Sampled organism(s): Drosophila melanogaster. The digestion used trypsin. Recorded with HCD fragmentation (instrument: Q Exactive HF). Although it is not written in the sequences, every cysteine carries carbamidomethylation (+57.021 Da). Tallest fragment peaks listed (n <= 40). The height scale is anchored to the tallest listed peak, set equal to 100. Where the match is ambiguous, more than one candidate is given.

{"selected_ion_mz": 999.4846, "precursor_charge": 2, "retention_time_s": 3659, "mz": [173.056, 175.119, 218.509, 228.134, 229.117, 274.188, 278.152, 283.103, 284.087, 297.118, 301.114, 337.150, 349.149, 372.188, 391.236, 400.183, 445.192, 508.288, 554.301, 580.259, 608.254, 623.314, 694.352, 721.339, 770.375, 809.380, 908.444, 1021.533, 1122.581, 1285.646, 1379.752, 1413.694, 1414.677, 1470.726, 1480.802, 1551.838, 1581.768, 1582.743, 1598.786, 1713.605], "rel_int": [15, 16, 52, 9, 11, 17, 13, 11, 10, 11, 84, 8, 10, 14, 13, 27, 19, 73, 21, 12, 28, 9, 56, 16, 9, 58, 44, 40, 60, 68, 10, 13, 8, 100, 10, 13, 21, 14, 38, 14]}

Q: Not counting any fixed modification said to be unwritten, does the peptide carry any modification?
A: No, there is none to report.

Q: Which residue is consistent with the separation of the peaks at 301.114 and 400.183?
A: The gap is 99.069, which matches valine (V), residue mass 99.068.

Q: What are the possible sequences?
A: GDQVQGQYTLVDADGYLR (almost certain, 99%)

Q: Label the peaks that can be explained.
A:
175.12: y1
508.29: y4
623.31: y5
694.35: y6
809.38: y7
908.44: y8
1021.53: y9
1122.58: y10
1285.65: y11
1413.69: y12
1470.73: y13
1598.79: y14
173.06: b2
301.11: b3
400.18: b4
1581.77: y14-NH3
283.10: b3-H2O
284.09: b3-NH3
372.19: a4
228.13: int QV
349.15: int GQY

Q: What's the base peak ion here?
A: The peak at m/z 1470.726 is the ion y13, which here means the last 13 residues (GQYTLVDADGYLR), charge 1+.

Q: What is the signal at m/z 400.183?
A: You are looking at b4 at m/z 400.183, which corresponds to the first 4 residues (GDQV), charge 1+.

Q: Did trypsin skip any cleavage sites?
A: It has none.

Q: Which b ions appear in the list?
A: b2, b3 and b4.